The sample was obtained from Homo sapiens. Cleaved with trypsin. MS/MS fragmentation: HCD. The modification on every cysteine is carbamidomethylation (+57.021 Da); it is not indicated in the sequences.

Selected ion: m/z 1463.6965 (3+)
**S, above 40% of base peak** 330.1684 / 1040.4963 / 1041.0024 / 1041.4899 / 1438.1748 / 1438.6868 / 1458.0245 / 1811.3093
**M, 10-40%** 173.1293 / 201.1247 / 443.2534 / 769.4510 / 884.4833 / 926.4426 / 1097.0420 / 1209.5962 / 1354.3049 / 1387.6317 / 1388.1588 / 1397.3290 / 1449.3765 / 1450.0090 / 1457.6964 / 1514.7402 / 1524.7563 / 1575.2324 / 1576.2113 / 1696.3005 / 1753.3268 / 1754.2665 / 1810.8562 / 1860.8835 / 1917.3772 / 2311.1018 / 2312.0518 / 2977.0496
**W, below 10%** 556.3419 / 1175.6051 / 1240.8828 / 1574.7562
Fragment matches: a2+ = 173.1293; b2+ = 201.1247; b3+ = 330.1684; b4+ = 443.2534; b5+ = 556.3419; b7+ = 769.4510; b8+ = 884.4833; y15++ = 926.4426; y17++ = 1040.4963; y17++ iso1 = 1041.0024; y18++ = 1097.0420; y23++ = 1387.6317; y24++ = 1438.1748; y24++ iso1 = 1438.6868; prec-H2O+++ = 1457.6964; prec-NH3+++ = 1458.0245; b14+ = 1514.7402; y30++ = 1753.3268; y33++ = 1917.3772
Rank 1: TVEIINVDDEITGDTPMESHLPMPAIEHEHLNHYNSYK [probable]
Modifications: none
Molecular formula: C191H290N50O65S2
Intensity explained: 63%
Cleavages seen: 11 of 37
Species: Homo sapiens
Precursor neutral mass: 4388.068 Da
Order not fixed by the main ion series: T1-V2, N6-V7, D9-D14, P16-H20, P22-M23, P24-K38